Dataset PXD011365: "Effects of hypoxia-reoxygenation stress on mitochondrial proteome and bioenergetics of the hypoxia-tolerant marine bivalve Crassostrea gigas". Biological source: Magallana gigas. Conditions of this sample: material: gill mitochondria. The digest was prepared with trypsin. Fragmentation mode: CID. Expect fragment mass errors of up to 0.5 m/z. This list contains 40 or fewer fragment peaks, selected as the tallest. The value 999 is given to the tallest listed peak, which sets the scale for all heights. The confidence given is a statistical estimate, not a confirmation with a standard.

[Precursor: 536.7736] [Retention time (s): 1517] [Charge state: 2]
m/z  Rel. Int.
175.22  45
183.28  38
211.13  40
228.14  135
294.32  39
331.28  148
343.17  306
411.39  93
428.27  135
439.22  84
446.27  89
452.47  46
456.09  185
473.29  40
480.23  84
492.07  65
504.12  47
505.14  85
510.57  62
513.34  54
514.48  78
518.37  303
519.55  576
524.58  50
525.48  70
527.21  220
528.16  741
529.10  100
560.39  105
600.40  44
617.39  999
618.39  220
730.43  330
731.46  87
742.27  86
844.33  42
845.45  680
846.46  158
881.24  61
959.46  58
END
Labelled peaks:
  175.22 y1
  211.13 b2-NH3
  228.14 b2
  331.28 y3
  343.17 b3
  428.27 a4 or y4-H2O
  439.22 b4-NH3
  446.27 y4
  480.23 y9++
  513.34 b5
  528.16 precursor-H2O++
  560.39 y5
  600.40 y6-NH3
  617.39 y6
  618.39 y6 13C
  730.43 y7
  731.46 y7 13C
  742.27 b7
  845.45 y8
  846.46 y8 13C
  959.46 y9
Best match: LNDLGNDGVR 0.99
Modifications: none | Formula: C43H73N15O17 | Matched intensity: 68% | Backbone bonds with an ion: 8 of 9 | Source protein: Receptor ligand binding region domain-containing protein (A0A8W8KBL8) | Protein's organism: Magallana gigas | Neutral mass: 1071.533 Da | Order not fixed by the main ion series: G8-V9